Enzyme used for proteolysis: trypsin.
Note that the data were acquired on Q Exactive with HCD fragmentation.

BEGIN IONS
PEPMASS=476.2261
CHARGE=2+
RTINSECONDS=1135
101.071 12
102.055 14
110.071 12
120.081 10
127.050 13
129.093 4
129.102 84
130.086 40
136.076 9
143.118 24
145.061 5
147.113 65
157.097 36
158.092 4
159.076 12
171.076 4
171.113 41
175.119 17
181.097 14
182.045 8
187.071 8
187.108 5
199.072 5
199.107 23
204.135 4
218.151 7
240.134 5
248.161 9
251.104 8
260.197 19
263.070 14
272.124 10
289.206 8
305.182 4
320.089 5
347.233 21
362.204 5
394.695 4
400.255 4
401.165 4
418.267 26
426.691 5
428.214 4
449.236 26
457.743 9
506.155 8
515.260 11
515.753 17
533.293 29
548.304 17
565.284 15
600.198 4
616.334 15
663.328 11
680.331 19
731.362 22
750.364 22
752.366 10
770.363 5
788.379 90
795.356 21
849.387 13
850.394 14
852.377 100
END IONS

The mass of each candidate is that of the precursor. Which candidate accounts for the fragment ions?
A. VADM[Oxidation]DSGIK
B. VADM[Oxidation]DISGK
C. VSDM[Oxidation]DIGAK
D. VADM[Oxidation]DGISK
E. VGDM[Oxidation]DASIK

Which one? E, VGDM[Oxidation]DASIK. Match counts for b and y ions: 5 for A, 5 for B, 5 for C, 5 for D and 11 for E.

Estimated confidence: near certain, 99%
Annotation:
m/z 147.113: y1
m/z 260.197: y2
m/z 347.233: y3
m/z 418.267: y4
m/z 533.293: y5
m/z 680.331: y6
m/z 795.356: y7
m/z 852.377: y8
m/z 426.691: y8(2+)
m/z 157.097: b2
m/z 272.124: b3
m/z 130.086: y1-NH3
m/z 400.255: y4-H2O
m/z 616.334: y6-CH4SO
m/z 731.362: y7-CH4SO
m/z 788.379: y8-CH4SO
m/z 394.695: y8-CH4SO(2+)
m/z 129.102: a2
m/z 159.076: AS internal
m/z 187.071: DA internal
m/z 263.070: DM[Oxidation] internal
m/z 320.089: GDM[Oxidation] internal